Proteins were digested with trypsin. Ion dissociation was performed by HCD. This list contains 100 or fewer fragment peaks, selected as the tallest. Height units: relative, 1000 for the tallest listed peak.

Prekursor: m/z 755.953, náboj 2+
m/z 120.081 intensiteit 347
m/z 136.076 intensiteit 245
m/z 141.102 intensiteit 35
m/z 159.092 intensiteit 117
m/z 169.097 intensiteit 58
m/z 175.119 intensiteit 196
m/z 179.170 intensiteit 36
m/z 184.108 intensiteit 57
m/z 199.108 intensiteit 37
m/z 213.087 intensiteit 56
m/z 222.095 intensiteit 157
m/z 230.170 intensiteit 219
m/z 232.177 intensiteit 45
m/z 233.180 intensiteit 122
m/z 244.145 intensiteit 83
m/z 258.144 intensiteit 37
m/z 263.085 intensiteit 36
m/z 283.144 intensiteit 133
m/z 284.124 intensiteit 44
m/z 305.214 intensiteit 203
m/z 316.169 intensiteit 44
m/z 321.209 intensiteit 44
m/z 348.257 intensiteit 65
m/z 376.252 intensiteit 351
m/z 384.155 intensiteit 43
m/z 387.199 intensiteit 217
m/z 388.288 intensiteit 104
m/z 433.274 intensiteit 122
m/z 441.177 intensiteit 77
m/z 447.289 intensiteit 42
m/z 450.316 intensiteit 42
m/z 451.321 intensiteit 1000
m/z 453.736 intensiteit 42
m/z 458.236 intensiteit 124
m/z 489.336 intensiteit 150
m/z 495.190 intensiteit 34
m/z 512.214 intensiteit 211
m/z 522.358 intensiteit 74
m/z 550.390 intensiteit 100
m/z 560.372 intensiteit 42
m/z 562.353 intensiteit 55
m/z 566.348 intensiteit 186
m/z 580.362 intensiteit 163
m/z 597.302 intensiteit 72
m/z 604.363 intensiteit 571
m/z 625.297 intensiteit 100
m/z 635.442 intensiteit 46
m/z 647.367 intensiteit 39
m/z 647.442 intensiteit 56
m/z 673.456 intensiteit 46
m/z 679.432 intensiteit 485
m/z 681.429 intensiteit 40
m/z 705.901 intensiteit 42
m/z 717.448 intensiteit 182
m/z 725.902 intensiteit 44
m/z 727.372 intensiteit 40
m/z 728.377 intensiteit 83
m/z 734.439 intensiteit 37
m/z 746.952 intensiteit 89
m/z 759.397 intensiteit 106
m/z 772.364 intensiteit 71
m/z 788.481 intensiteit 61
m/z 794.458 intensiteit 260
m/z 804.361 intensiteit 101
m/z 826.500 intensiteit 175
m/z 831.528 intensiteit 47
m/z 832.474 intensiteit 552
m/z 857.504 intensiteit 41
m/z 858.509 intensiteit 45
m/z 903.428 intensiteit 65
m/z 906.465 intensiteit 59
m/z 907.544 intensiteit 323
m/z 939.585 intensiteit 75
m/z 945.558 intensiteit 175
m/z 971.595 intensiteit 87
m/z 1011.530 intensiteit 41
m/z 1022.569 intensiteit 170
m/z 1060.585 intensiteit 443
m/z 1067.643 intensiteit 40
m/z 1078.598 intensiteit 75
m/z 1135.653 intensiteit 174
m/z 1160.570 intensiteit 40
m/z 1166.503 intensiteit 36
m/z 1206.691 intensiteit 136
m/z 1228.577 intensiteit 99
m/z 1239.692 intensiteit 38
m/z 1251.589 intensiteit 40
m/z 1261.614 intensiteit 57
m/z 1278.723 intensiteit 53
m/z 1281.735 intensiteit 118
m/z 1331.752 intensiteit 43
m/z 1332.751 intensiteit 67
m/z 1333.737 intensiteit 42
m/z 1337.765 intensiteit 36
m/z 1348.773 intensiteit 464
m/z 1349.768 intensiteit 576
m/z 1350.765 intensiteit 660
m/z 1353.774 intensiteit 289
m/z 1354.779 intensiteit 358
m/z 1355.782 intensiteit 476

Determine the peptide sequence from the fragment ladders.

The precursor ion (m/z 755.953, charge 2+) has a neutral mass of 1509.891 Da.

y-ion ladder, read starting at the C-terminus, from H2O plus a proton (19.018):
y1 451.321: +432.303 = K(+304.21)
y2 566.348: +115.027 = D
y3 679.432: +113.084 = L/I
y4 794.458: +115.026 = D
y5 907.544: +113.086 = L/I
y6 1022.569: +115.025 = D
y7 1135.653: +113.084 = L/I
Last y -> MH+ (whole peptide): 375.25 = A with the terminal +304.21

b ions in order from the N-terminus, measured from a proton (1.007):
b1 376.252: +375.245 = A with the terminal +304.21
b2 489.336: +113.084 = L/I
b3 604.363: +115.027 = D
b4 717.448: +113.085 = L/I
b5 832.474: +115.026 = D
b6 945.558: +113.084 = L/I
b7 1060.585: +115.027 = D
From the last b ion to the whole peptide (MH+, less water): 432.30 = K(+304.21)

We match the spectrum to (+304.21)-ALDIDLDK(+304.21), calculated mass 1509.890 Da. The ladders do not distinguish L from I.

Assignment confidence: 0.99
Identified fragments: 451.321: y1, 566.348: y2, 679.432: y3, 794.458: y4, 907.544: y5, 1022.569: y6, 1135.653: y7, 376.252: b1, 489.336: b2, 604.363: b3, 717.448: b4, 832.474: b5, 945.558: b6, 1060.585: b7, 348.257: a1, 746.952: p-H2O++, 305.214: whole tag